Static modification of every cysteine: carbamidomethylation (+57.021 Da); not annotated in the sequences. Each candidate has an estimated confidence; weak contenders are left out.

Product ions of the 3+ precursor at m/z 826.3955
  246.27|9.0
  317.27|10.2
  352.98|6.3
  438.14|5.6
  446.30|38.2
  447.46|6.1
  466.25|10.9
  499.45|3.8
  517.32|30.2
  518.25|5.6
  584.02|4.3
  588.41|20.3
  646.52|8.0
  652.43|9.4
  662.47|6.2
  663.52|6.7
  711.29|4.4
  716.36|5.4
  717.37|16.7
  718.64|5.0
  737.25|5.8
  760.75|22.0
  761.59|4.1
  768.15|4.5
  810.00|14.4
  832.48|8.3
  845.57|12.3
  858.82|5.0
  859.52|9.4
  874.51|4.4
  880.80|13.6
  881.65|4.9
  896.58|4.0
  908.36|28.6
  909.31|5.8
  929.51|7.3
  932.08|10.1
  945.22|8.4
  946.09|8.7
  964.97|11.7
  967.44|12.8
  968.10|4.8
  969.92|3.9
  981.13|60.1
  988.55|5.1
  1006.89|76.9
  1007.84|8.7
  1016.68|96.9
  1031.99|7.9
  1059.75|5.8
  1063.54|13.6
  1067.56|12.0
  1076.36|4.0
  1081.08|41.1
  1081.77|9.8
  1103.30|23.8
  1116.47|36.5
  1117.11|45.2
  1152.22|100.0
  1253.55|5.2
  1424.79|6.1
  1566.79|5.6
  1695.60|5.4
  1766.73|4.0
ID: S(ph)ANLPVVM(ox)PAGLTAAEAAEAAEAAR, secure, 99%
Chemical formula: C101H170N29O39PS | Theoretical neutral mass: 2476.1669 Da | Error: -0.9 ppm | Explained intensity: 75% | Bonds covered: 13 of 24 | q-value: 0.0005 | Precursor neutral mass: 2476.165 Da | Order not fixed by the main ion series: S1-N3, P5-V6, V7-A15
Interpreted peaks: y2 (246.27), y3 (317.27), y4 (446.30), y5 (517.32), y6 (588.41), y7 (717.37), y9 (859.52), y10 (988.55), y21(2+) (1006.89), y22(2+) (1063.54), b4 (466.25), b6 (662.47), b16(2+) (810.00), b17(2+) (845.57), b18(2+) (880.80), b20(2+) (981.13), b21(2+) (1016.68), b22(2+) (1081.08), b23(2+) (1116.47), b24(2+) (1152.22), y5-H2O (499.45), b7-H3PO4 (663.52), b19-H3PO4(2+) (896.58), b20-H3PO4(2+) (932.08), b21-H3PO4(2+) (967.44), b22-H3PO4(2+) (1031.99), b23-H3PO4(2+) (1067.56), b24-H3PO4(2+) (1103.30), a4 (438.14), b8 or y19(2+) (908.36), y4 13C (447.46), y5 13C (518.25)

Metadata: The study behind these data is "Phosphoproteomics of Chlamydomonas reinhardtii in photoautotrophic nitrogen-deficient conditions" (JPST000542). Experimental condition: organism: Chlamydomonas reinhardtii; material: cells; genotype: tar1-1 mutant; medium: photoautotrophic, nitrogen-deficient, air with 5% CO2. Protease for the digest: trypsin. The peptides were measured on LTQ Orbitrap. MS2 resolution: low (0.5 m/z tolerance).